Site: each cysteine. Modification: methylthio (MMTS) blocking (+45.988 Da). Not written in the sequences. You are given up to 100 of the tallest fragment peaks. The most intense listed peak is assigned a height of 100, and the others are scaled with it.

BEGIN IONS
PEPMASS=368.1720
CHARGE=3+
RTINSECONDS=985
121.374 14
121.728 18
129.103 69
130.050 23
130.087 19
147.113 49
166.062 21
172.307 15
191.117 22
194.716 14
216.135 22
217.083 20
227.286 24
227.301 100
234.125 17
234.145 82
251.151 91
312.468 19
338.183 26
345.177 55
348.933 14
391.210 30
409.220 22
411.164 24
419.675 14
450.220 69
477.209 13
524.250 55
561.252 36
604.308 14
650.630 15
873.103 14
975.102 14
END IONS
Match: IHSADESESK
ID confidence: secure, 99%
Lower-ranked matches: none
Modified residues: none | Chemical formula: C44H71N13O20 | Precursor mass error: +0.3 ppm | Explained intensity: 63% | Bonds covered: 7 of 9
Fragment ions: 129.103 -> y1-H2O, 130.087 -> y1-NH3, 147.113 -> y1, 216.135 -> y2-H2O, 217.083 -> internal ES, 234.145 -> y2, 251.151 -> b2, 338.183 -> b3, 345.177 -> y3-H2O, 391.210 -> b4-H2O, 409.220 -> b4, 411.164 -> internal HSAD, 450.220 -> y4, 524.250 -> b5, 561.252 -> y5-H2O

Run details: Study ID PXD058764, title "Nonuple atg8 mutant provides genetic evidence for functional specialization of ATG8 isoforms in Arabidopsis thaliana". The sample was prepared from Arabidopsis thaliana. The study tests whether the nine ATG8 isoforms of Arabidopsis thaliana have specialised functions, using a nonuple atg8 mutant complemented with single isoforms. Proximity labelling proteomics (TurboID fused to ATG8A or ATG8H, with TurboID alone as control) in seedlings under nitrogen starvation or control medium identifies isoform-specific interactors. Conditions of this sample: strain: Col-0; material: seedlings, 7-day-old; extract: streptavidin pull-down of biotinylated proteins, on-bead trypsin digest. Protease used: trypsin. Recorded with HCD fragmentation (instrument: Orbitrap Exploris 480).